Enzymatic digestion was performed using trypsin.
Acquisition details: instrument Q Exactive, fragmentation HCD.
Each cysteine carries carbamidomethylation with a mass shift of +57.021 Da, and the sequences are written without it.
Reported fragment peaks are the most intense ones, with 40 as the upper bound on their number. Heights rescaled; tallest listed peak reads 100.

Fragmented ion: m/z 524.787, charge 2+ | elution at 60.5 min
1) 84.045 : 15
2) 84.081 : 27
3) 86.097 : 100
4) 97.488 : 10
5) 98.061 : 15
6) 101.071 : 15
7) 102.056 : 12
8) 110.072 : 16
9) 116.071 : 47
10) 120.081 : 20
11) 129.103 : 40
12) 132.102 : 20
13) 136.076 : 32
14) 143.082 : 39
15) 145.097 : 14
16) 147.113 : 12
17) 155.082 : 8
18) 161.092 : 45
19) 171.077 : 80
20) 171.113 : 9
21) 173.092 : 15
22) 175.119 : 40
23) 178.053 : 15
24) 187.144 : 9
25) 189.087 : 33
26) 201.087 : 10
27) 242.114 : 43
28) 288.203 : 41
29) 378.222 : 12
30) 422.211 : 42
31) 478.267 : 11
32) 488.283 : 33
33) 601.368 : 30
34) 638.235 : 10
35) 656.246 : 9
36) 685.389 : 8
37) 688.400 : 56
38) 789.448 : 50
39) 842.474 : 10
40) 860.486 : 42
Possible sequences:
- STATSLGE[Methyl]LR	very likely
PTMs: methylation on E8; Formula: C43H77N13O17; Monoisotopic mass: 1047.5560 Da; Bonds covered: 7 of 9
Peaks accounted for:
immonium L/I 86.097
int TA-CO 145.097
int TA-H2O 155.082
a2 161.092
b2-H2O 171.077
int LG 171.113
int TA 173.092
y1 175.119
b2 189.087
int GE[Methyl] 201.087
b3-H2O 242.114
y2 288.203
y4 488.283
y5 601.368
y6 688.400
y7 789.448
y8-H2O 842.474
y8 860.486